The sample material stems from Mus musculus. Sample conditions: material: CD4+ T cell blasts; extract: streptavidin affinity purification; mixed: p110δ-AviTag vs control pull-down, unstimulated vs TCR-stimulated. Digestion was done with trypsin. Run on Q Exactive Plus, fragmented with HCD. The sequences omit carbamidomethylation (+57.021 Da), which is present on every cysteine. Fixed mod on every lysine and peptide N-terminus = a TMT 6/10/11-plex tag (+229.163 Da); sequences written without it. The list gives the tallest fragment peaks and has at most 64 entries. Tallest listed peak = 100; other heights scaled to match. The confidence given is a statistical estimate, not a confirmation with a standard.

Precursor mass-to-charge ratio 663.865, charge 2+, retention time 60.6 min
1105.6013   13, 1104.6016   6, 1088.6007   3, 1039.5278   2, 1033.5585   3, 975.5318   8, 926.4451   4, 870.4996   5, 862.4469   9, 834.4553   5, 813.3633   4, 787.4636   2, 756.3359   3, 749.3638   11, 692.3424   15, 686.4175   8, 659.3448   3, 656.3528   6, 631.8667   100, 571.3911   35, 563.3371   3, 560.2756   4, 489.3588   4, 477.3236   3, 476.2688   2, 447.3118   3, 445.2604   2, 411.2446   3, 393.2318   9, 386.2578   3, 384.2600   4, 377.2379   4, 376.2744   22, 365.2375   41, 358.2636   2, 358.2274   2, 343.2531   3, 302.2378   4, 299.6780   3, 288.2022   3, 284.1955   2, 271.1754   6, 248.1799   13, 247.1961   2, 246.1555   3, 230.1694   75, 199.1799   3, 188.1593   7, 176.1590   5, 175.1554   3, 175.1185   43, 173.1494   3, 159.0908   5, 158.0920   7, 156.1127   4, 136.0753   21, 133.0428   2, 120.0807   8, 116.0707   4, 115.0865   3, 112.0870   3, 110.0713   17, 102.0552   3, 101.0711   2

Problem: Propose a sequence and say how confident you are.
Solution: YM(ox)TDGILLR
Certainty: confident

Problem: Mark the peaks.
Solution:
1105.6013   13 none, 1104.6016   6 none, 1088.6007   3 none, 1039.5278   2 b7, 1033.5585   3 none, 975.5318   8 b7-CH4SO, 926.4451   4 b6, 870.4996   5 y8-CH4SO, 862.4469   9 b6-CH4SO, 834.4553   5 none, 813.3633   4 b5, 787.4636   2 y7, 756.3359   3 b4, 749.3638   11 b5-CH4SO, 692.3424   15 b4-CH4SO, 686.4175   8 y6, 659.3448   3 none, 656.3528   6 none, 631.8667   100 prec-CH4SO^2, 571.3911   35 y5, 563.3371   3 none, 560.2756   4 none, 489.3588   4 none, 477.3236   3 none, 476.2688   2 b2-CH4SO, 447.3118   3 none, 445.2604   2 none, 411.2446   3 none, 393.2318   9 b1, 386.2578   3 none, 384.2600   4 y3-NH3, 377.2379   4 none, 376.2744   22 none, 365.2375   41 a1, 358.2636   2 none, 358.2274   2 none, 343.2531   3 none, 302.2378   4 none, 299.6780   3 none, 288.2022   3 y2, 284.1955   2 int(GIL), 271.1754   6 y2-NH3, 248.1799   13 none, 247.1961   2 none, 246.1555   3 none, 230.1694   75 whole tag, 199.1799   3 none, 188.1593   7 none, 176.1590   5 none, 175.1554   3 none, 175.1185   43 y1, 173.1494   3 none, 159.0908   5 none, 158.0920   7 y1-NH3, 156.1127   4 none, 136.0753   21 Imm-Y, 133.0428   2 none, 120.0807   8 none, 116.0707   4 none, 115.0865   3 none, 112.0870   3 Imm-R-NH3, 110.0713   17 none, 102.0552   3 none, 101.0711   2 none

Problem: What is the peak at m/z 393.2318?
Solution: The signal at m/z 393.2318 corresponds to b1, namely the first residue (Y), charge 1+.